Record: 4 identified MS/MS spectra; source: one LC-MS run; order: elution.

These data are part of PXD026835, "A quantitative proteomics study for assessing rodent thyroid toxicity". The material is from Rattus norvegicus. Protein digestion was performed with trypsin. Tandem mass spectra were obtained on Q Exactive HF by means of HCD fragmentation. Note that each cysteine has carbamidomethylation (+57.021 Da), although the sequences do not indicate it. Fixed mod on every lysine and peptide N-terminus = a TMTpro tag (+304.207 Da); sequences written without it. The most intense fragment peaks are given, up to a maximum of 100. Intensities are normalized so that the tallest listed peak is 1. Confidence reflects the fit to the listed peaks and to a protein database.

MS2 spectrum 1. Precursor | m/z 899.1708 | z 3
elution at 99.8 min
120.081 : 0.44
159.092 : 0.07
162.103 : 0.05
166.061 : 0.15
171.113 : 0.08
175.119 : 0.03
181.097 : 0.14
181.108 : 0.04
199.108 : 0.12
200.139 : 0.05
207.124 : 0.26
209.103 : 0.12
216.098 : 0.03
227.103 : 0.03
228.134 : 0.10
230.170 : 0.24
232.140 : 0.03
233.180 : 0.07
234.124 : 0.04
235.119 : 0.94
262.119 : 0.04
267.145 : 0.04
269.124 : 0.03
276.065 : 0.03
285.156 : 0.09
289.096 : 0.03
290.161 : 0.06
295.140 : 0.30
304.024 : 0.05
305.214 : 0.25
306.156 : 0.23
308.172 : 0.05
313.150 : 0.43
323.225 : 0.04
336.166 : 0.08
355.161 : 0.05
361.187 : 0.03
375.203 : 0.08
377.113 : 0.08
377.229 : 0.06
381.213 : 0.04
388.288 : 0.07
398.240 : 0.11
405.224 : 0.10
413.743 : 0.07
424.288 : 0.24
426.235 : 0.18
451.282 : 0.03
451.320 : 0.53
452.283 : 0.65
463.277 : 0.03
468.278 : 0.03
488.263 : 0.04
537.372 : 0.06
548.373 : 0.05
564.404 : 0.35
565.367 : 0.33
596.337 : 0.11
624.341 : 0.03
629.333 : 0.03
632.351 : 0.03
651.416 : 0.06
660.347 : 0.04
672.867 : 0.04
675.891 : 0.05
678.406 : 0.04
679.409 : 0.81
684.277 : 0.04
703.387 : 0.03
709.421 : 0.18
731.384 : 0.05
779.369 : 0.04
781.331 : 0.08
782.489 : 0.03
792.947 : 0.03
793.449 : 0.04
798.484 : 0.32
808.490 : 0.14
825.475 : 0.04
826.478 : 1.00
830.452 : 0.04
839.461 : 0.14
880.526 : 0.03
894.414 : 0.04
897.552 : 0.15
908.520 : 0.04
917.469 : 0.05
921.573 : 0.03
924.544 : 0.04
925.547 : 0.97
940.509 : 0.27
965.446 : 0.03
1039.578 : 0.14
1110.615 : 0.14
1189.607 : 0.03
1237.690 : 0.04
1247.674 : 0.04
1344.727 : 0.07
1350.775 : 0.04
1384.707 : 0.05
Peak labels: 451.32 is y1 +K, 564.40 is y2 +I, 839.46 is y4 +CD, 940.51 is y5 +T, 1039.58 is y6 +V, 1110.62 is y7 +A, 1247.67 is y8 +H, 624.34 is y8 2+, 1344.73 is y9 +P, 672.87 is y9 2+, 452.28 is b1 +F, 565.37 is b2 +I, 679.41 is b3 +N, 826.48 is b4 +F, 925.55 is b5 +V, 1237.69 is b8 +PTN, 1350.78 is b9 +L, 792.95 is b11 2+ +PH, 908.52 is b5-NH3, 424.29 is a1, 537.37 is a2, 651.42 is a3, 798.48 is a4, 897.55 is a5, 171.11 is AV internal, 181.10 is PT-H2O internal, 181.11 is HA-CO internal, 199.11 is PT internal, 200.14 is IN-CO internal, 207.12 is PH-CO internal, 209.10 is HA internal, 216.10 is TN internal, 228.13 is IN internal, 234.12 is NF-CO internal, 235.12 is PH internal, 262.12 is NF internal, 276.07 is CD internal, 295.14 is PTN-H2O internal, 306.16 is PHA internal, 308.17 is HAV internal, 313.15 is PTN internal, 361.19 is NFV internal, 375.20 is INF internal, 377.11 is TCD internal, 405.22 is PHAV internal, 426.24 is PTNL internal, 660.35 is PTNLPH internal, 120.08 is Imm-F, 305.21 is tag ion, 793.45 is b11 2+ iso1
Top candidate: FINFVPTNLPHAVTCDIK with an M+1 precursor
Probability correct: 0.99
Alternative assignments: n/a
Chemical formula: C112[13C]14H198N26[15N]4O32S
Observed mass: 2694.491 Da (M+1 peak)
Order not fixed by the main ion series: P6-N8, C15-D16

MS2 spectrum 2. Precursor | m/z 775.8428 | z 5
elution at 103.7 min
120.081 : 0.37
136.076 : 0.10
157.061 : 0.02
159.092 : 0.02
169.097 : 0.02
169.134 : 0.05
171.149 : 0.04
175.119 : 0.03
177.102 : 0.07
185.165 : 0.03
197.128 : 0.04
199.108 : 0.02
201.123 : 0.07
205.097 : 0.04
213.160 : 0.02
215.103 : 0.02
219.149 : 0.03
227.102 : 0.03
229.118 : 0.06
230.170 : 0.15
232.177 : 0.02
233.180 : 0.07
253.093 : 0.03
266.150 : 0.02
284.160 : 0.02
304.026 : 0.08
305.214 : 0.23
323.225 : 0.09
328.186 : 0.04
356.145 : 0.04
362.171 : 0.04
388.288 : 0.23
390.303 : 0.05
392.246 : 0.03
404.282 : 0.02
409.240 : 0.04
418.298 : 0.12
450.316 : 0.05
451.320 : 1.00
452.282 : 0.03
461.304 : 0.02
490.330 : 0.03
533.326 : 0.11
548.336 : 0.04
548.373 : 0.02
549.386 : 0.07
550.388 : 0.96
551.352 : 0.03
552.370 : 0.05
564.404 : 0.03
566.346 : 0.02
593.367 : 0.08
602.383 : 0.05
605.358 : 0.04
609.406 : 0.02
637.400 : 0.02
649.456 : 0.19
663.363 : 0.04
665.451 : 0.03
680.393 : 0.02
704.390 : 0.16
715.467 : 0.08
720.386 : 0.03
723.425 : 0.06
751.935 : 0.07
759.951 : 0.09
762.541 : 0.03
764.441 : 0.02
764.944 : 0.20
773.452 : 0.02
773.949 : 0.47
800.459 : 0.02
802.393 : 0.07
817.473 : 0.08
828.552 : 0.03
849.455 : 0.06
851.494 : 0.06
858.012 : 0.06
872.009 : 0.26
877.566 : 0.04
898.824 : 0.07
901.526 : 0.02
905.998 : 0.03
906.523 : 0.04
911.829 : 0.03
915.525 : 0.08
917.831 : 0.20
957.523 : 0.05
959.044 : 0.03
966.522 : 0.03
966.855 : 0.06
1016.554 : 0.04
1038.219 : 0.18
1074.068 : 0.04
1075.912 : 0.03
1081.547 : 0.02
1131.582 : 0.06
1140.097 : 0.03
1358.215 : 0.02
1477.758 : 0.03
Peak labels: 451.32 is y1 +K, 550.39 is y2 +V, 649.46 is y3 +V, 762.54 is y4 +L, 877.57 is y5 +D, 418.30 is b1 +I, 533.33 is b2 +D, 704.39 is b4 +GN, 817.47 is b5 +L, 593.37 is b8 2+ +VIR, 723.43 is b10 2+ +PY, 773.95 is b11 2+ +T, 872.01 is b13 2+ +PV, 915.53 is b14 2+ +S, 959.04 is b15 2+ +S, 1016.55 is b16 2+ +D, 1074.07 is b17 2+ +D, 1131.58 is b18 2+ +D, 898.82 is b19 3+ +K, 917.83 is b20 3+ +G, 966.86 is b21 3+ +F, 1038.22 is b23 3+ +VD, 1075.91 is b24 3+ +L, 764.94 is b11-H2O 2+, 906.52 is b14-H2O 2+, 390.30 is a1, 169.13 is PV-CO internal, 177.10 is GF-CO internal, 185.17 is LV-CO internal, 197.13 is PV internal, 199.11 is TP internal, 201.12 is DL-CO internal, 205.10 is GF internal, 213.16 is LV internal, 215.10 is VD internal, 229.12 is DL internal, 266.15 is PVS-H2O internal, 284.16 is PVS internal, 328.19 is VDL internal, 362.17 is PYT internal, 490.33 is KG internal, 548.34 is DK internal, 605.36 is DKG internal, 637.40 is KGF internal, 663.36 is DDK internal, 720.39 is DDKG internal, 120.08 is Imm-F, 136.08 is Imm-Y, 305.21 is tag ion
Top candidate: IDGNLVIRPYTPVSSDDDKGFVDLVVK with an M+1 precursor
Probability correct: 0.99
Alternative assignments: n/a
Chemical formula: C157[13C]21H288N36[15N]6O52
Observed mass: 3874.178 Da (M+1 peak)
Order not fixed by the main ion series: G3-N4, V6-R8, P9-Y10, P12-V13

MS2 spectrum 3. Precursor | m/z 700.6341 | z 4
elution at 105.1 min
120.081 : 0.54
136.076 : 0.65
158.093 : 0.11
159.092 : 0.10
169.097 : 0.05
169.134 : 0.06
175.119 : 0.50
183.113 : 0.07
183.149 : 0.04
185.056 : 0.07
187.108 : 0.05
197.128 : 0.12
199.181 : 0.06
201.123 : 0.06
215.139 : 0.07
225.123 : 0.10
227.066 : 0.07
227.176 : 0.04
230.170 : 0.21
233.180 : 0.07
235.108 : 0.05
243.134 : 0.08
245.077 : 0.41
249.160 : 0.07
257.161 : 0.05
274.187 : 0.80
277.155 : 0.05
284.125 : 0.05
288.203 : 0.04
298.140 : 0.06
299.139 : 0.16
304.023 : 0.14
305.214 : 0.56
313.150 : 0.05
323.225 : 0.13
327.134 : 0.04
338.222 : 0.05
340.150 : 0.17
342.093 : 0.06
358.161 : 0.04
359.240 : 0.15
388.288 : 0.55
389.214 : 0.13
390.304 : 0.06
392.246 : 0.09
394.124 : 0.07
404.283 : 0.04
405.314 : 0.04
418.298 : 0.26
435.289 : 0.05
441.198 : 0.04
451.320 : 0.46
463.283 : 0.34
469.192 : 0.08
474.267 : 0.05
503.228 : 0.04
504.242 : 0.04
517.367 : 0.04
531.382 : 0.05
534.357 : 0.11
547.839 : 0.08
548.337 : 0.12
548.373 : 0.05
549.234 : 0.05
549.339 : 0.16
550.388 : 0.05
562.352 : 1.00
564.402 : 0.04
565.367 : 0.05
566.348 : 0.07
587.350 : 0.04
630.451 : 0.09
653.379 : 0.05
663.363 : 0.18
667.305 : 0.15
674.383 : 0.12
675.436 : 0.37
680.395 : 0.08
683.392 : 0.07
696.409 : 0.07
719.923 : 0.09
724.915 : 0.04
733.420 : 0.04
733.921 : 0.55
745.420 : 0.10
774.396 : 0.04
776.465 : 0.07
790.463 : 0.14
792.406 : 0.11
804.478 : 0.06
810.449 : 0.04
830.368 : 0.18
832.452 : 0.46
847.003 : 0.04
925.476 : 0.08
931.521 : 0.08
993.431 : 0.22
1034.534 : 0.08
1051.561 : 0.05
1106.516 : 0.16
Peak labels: 175.12 is y1 +R, 274.19 is y2 +V, 389.21 is y3 +D, 504.24 is y4 +D, 667.31 is y5 +Y, 830.37 is y6 +Y, 993.43 is y7 +Y, 1106.52 is y8 +L, 392.25 is b1 +S, 463.28 is b2 +A, 562.35 is b3 +V, 675.44 is b4 +L, 804.48 is b5 +E, 1034.53 is b7 +DD, 733.92 is b8 2+ +K, 790.46 is b9 2+ +L, 847.00 is b10 2+ +L, 158.09 is y1-NH3, 257.16 is y2-NH3, 724.92 is b8-H2O 2+, 435.29 is a2, 534.36 is a3, 199.18 is LL-CO internal, 215.14 is LE-CO internal, 225.12 is LE-H2O internal, 227.07 is ED-H2O internal, 227.18 is LL internal, 243.13 is LE internal, 245.08 is ED internal, 249.16 is LY-CO internal, 277.16 is LY internal, 299.14 is YY-CO internal, 327.13 is YY internal, 340.15 is LED-H2O internal, 358.16 is LED internal, 394.12 is YDD internal, 548.34 is DK internal, 663.36 is DDK internal, 792.41 is EDDK internal, 136.08 is Imm-Y, 305.21 is tag ion, 549.34 is DK internal iso1
Top candidate: SAVLEDDKLLLYYYDDVR with an M+1 precursor
Probability correct: 0.99
Alternative assignments: n/a
Chemical formula: C116[13C]14H202N24[15N]4O39
Observed mass: 2798.507 Da (M+1 peak)
Order not fixed by the main ion series: none

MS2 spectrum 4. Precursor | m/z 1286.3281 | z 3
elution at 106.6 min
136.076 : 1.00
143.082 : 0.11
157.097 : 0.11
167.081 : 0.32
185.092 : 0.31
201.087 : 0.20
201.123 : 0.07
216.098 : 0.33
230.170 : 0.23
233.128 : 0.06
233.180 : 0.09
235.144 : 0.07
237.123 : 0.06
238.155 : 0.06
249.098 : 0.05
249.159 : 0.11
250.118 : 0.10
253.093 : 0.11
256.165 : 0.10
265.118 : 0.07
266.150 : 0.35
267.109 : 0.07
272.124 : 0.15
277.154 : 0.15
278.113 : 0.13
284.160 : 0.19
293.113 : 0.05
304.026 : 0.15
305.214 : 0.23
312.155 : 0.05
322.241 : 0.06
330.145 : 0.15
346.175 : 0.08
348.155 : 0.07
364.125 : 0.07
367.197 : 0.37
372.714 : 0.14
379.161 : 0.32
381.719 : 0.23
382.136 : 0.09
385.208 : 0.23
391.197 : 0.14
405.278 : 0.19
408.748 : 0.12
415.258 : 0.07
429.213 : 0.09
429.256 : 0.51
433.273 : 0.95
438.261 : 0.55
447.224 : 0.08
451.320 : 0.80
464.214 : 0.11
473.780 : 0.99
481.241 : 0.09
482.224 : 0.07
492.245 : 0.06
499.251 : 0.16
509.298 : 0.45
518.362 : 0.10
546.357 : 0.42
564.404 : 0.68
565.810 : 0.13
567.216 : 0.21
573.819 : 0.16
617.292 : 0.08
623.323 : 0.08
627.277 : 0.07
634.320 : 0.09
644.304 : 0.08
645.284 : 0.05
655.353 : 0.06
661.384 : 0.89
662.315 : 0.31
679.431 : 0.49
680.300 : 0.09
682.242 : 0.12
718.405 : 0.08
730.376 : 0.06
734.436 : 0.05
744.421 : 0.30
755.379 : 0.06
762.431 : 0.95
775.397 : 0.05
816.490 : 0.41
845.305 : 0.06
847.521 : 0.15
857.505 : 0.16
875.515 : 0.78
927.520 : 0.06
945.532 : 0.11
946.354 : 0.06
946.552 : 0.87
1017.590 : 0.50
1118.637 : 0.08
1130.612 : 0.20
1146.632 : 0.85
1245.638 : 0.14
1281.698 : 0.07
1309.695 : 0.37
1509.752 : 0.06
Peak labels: 451.32 is y1 +K, 564.40 is y2 +I, 679.43 is y3 +D, 816.49 is y4 +H, 408.75 is y4 2+, 945.53 is y5 +E, 1130.61 is y7 +GQ, 565.81 is y7 2+, 1245.64 is y8 +N[Deamidated], 623.32 is y8 2+, 1509.75 is y10 +TY, 755.38 is y10 2+, 433.27 is b1 +Q, 546.36 is b2 +I, 661.38 is b3 +D, 762.43 is b4 +T, 875.52 is b5 +L, 946.55 is b6 +A, 1017.59 is b7 +A, 1146.63 is b8 +E, 1309.70 is b9 +Y, 927.52 is y5-H2O, 744.42 is b4-H2O, 857.51 is b5-H2O, 405.28 is a1, 518.36 is a2, 734.44 is a4, 847.52 is a5, 1118.64 is a8, 1281.70 is a9, 143.08 is AA internal, 157.10 is PS-CO internal, 167.08 is PS-H2O internal, 185.09 is PS internal, 201.09 is AE internal, 201.12 is VT internal, 216.10 is TN internal, 237.12 is TY-CO internal, 249.10 is EH-H2O internal, 249.16 is YL-CO internal, 250.12 is NY-CO internal, 253.09 is HD internal, 256.17 is LAA internal, 265.12 is TY internal, 266.15 is PSV-H2O internal, 267.11 is EH internal, 272.12 is AAE internal, 277.15 is YL internal, 278.11 is NY internal, 284.16 is PSV internal, 293.11 is EY internal, 330.15 is YPS-H2O internal, 348.16 is YPS internal, 364.13 is EHD-H2O internal, 379.16 is TNY internal, 382.14 is EHD internal, 385.21 is LAAE internal, 391.20 is NYL internal, 447.22 is YPSV internal, 492.25 is TNYL internal, 499.25 is PSVTN internal, 662.32 is PSVTNY internal, 136.08 is Imm-Y, 305.21 is tag ion
Top candidate: QIDTLAAEYPSVTNYLYVTYN[Deamidated]GQEHDIK with an M+2 precursor
Probability correct: 0.90
Alternative assignments: n/a
Chemical formula: C162[13C]14H266N36[15N]4O56
Observed mass: 3855.962 Da (M+2 peak)
Order not fixed by the main ion series: P10-V18, T19-Y20, G22-Q23